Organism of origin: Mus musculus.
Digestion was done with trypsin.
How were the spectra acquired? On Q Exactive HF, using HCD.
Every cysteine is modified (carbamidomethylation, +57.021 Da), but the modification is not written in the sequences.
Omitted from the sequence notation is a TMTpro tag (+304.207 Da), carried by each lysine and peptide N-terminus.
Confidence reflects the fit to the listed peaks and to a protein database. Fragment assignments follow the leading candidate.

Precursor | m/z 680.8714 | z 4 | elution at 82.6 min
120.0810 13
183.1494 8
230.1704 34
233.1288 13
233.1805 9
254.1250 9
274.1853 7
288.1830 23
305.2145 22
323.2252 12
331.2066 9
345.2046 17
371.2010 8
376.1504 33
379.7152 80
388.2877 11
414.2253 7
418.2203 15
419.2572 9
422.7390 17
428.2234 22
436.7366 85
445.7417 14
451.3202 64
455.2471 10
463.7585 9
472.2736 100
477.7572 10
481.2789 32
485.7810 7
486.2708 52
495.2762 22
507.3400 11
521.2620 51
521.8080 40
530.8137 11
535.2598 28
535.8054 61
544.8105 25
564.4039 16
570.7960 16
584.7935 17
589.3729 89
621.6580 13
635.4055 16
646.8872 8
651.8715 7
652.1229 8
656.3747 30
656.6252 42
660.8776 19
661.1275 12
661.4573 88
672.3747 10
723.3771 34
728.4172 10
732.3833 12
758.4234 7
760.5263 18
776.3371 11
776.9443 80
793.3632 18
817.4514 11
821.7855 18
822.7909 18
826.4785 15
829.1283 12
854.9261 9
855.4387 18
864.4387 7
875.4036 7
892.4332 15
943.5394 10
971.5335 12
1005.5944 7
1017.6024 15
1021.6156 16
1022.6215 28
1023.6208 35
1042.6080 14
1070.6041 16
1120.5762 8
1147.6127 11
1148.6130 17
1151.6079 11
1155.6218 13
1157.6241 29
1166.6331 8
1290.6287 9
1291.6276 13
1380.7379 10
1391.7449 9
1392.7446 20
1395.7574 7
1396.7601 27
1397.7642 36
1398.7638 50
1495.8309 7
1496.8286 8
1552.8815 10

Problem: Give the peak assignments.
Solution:
m/z 451.3202: y1+ +K
m/z 564.4039: y2+ +L
m/z 661.4573: y3+ +P
m/z 760.5263: y4+ +V
m/z 589.3729: y7++ +FNR
m/z 646.8872: y8++ +D
m/z 728.4172: y9++ +Y
m/z 1552.8815: y10+ +P
m/z 776.9443: y10++
m/z 826.4785: y11++ +V
m/z 1151.6079: y16++
m/z 419.2572: b1+ +N
m/z 288.1830: b2++ +R
m/z 345.2046: b3++ +N
m/z 535.2598: b6++ +S[Phospho]NV
m/z 584.7935: b7++ +V
m/z 672.3747: b3-NH3+
m/z 758.4234: b4-H3PO4+
m/z 379.7152: b4-H3PO4++
m/z 436.7366: b5-H3PO4++
m/z 971.5335: b6-H3PO4+
m/z 486.2708: b6-H3PO4++
m/z 1070.6041: b7-H3PO4+
m/z 535.8054: b7-H3PO4++
m/z 723.3771: b10-H3PO4++
m/z 656.3747: parent-H3PO4++++
m/z 376.1504: internal PYD
m/z 418.2203: internal FNR
m/z 793.3632: internal PYDFNR
m/z 120.0810: imm F
m/z 305.2145: cleaved tag
m/z 656.6252: parent-H3PO4++++ isotope

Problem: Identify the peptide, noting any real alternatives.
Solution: NRNS[Phospho]NVVPYDFNRVPLK
Reliability: 0.99

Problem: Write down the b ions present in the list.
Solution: b1, b2, b3, b6 and b7.

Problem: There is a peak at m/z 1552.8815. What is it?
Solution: m/z 1552.8815 represents y10+, namely the last 10 residues (PYDFNRVPLK), charge 1+.

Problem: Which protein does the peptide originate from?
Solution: Receptor-type tyrosine-protein phosphatase C (Ptprc, P06800), residues 961 to 977; the same sequence is also encoded elsewhere (other genes: 1).

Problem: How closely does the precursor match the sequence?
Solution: The calculated m/z comes out at 680.8687, for an error of +4.0 ppm.